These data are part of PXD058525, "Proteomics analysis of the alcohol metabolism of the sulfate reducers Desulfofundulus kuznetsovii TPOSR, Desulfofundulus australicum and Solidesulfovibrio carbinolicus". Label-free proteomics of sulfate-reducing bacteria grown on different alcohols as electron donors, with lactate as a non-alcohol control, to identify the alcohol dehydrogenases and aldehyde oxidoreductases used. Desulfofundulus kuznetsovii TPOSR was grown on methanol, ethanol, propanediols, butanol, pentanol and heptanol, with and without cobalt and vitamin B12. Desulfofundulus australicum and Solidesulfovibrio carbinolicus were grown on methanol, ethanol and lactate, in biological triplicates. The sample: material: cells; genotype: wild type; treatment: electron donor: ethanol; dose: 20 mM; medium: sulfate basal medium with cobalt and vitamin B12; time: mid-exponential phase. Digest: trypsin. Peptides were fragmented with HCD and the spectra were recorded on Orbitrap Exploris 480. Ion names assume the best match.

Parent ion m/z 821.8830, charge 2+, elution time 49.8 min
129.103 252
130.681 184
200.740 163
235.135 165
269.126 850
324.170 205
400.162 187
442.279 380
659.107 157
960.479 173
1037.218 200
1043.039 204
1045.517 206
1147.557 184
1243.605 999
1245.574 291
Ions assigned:
442.279: y4
1243.605: y11
269.126: b3
400.162: b4
Best match: PGNMPTPEDFDAPVR
Match probability: 60%
Neutral mass: 1641.751 Da